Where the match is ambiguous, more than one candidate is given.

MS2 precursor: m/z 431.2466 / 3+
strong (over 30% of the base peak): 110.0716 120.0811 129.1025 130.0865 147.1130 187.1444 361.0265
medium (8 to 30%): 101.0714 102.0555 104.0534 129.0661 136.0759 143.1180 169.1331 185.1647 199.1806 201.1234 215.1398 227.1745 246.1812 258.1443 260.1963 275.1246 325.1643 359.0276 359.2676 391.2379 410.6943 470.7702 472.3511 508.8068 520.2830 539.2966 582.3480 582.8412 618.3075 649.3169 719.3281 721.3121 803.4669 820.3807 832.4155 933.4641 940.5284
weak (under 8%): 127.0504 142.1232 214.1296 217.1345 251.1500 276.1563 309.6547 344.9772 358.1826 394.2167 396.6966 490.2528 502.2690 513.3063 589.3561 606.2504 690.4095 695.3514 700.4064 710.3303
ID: TLHHECVILVK
Assignment confidence: 99%
Elemental formula: C58H98N16O15S
Monoisotopic mass: 1290.7118 Da
Matched intensity: 59%
Bonds covered: 9 of 10
Species: Mus musculus
Order not shown by the fragments: T1-L2
Matched peaks: 102.0555 immonium E | 110.0716 immonium H | 129.1025 y(1)-H2O | 130.0865 y(1)-NH3 | 147.1130 y(1) | 187.1444 a(2) | 199.1806 internal IL-CO | 215.1398 b(2) | 227.1745 internal IL | 246.1812 y(2) | 251.1500 internal LH | 275.1246 internal HH | 309.6547 b(5)++ | 359.2676 y(3) | 410.6943 b(7)++ | 470.7702 y(8)++ | 472.3511 y(4) | 539.2966 y(9)++ | 618.3075 b(5) | 721.3121 b(6) | 803.4669 y(7) | 820.3807 b(7) | 933.4641 b(8) | 940.5284 y(8)

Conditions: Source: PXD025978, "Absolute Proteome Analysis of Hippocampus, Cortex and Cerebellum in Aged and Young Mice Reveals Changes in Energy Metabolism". Organism: Mus musculus. Sample details: strain: C57BL/10J; extract: SDS lysate, MED FASP LysC and trypsin digest. enzyme=trypsin. Acquisition: HCD on Q Exactive HF.